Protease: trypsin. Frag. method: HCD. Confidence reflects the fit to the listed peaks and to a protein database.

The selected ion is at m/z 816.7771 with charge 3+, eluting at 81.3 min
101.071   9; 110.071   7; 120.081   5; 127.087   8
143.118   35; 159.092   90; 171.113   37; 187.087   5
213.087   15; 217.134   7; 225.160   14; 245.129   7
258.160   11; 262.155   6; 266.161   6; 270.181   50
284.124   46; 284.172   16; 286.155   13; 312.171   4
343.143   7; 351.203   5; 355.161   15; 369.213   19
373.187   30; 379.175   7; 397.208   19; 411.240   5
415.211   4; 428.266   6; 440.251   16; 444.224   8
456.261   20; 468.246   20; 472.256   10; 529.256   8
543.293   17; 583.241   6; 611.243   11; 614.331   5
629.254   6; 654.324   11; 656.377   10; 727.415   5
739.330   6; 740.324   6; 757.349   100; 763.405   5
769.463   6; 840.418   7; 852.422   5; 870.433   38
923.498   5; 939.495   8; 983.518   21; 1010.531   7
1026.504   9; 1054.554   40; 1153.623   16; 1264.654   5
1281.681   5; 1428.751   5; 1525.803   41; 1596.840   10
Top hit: GIVWPDAIAPFQVAILPMNMHK
Confidence: 90%
Modified residues: none; Precursor error: +9.7 ppm; Share of listed intensity explained: 83%
Interpreted peaks: 101.07 Q immonium, 110.07 H immonium, 120.08 F immonium, 143.12 a2+, 159.09 W immonium, 171.11 b2+, 213.09 internal PD, 217.13 internal PF-CO, 245.13 internal PF, 258.16 internal VW-CO, 266.16 y2-H2O+, 270.18 b3+, 284.12 internal PDA, 284.17 y2+, 286.16 internal VW, 343.14 internal PMN, 373.19 internal PFQ, 379.18 y6++, 397.21 internal PDAI, 415.21 y3+, 428.27 a4+, 444.22 internal APFQ, 456.26 b4+, 468.25 internal PDAIA, 472.26 internal PFQV, 529.26 y4+, 543.29 internal PFQVA, 611.24 internal PMNMH, 656.38 internal PFQVAI, 740.32 y6-NH3+, 757.35 y6+, 763.41 y13++, 870.43 y7+, 923.50 b9+, 939.50 y17-H2O++, 983.52 y8+, 1054.55 y9+, 1153.62 y10+, 1264.65 y11-NH3+, 1281.68 y11+, 1428.75 y12+, 1525.80 y13+, 1596.84 y14+